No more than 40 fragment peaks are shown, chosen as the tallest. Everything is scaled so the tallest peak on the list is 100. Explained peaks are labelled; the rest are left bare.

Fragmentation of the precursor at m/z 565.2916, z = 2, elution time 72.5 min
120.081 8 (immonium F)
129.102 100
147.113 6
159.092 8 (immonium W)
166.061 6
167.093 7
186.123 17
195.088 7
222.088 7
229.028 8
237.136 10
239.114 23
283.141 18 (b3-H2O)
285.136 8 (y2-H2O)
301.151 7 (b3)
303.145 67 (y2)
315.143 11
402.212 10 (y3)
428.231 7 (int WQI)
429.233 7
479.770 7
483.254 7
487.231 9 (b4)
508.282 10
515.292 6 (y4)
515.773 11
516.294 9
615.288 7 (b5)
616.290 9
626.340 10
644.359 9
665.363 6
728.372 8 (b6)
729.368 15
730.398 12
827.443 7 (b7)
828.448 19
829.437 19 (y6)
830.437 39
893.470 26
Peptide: DGKWQIVHF
Conf.: 99%
Could also be: none
Molecular formula: C54H76N14O13; Precursor mass error: -2.6 ppm; Backbone bonds with an ion: 5 of 8; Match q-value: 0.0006; Measured neutral mass: 1128.569 Da; Peptide ends: one end was not made by the enzyme

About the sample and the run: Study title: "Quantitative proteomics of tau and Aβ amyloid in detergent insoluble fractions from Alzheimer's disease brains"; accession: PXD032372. The sample was sourced from Homo sapiens. Recorded for this sample: material: frontal cortex; clinical group: Alzheimer's disease. Digestion of the proteins employed trypsin. These are HCD spectra acquired on Orbitrap Eclipse.